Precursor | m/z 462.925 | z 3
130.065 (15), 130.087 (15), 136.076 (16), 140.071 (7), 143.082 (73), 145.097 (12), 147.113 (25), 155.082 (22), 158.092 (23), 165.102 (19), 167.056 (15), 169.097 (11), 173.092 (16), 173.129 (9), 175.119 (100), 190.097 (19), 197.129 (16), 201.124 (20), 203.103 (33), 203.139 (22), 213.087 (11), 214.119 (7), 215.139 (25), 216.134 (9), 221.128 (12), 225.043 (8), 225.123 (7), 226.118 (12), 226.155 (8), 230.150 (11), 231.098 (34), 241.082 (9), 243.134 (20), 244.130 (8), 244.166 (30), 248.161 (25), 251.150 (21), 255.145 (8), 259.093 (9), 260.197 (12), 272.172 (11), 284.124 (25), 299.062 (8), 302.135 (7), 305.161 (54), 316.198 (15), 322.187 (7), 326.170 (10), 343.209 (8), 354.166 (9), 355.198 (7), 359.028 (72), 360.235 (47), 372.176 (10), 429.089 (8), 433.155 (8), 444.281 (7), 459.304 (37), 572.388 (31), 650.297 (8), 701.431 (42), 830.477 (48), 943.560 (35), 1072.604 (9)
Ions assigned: 175.119: y(1), 360.235: y(3), 459.304: y(4), 572.388: y(5), 701.431: y(6), 830.477: y(7), 943.560: y(8), 1072.604: y(9), 143.082: b(2), 214.119: b(3), 158.092: y(1)-NH3, 343.209: y(3)-NH3, 226.118: int. AAT-H2O, 244.130: int. AAT, 284.124: int. ATE-H2O, 302.135: int. ATE, 354.166: int. ELE-H2O, 372.176: int. ELE
Match: AAATELEELVGKR
Confidence in the match: confident
Mods: none; Chemical formula: C59H103N17O21; Theoretical neutral mass: 1385.7514 Da; Intensity explained: 41%; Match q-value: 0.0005; From protein: Vitamin D-binding protein (GC, F6T0P6); Location: 447-459; Species: Equus caballus; Neutral mass: 1385.753 Da; Order taken from the database: G11-K12

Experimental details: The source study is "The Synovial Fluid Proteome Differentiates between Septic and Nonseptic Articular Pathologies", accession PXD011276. The analysed material came from Equus caballus. Recorded for this sample: material: synovial fluid; health: healthy; collection: post mortem, abattoir; extract: ProteoMiner low-abundance protein enrichment, on-bead tryptic digest. The peptides come from proteins digested with trypsin. Instrument: Q Exactive.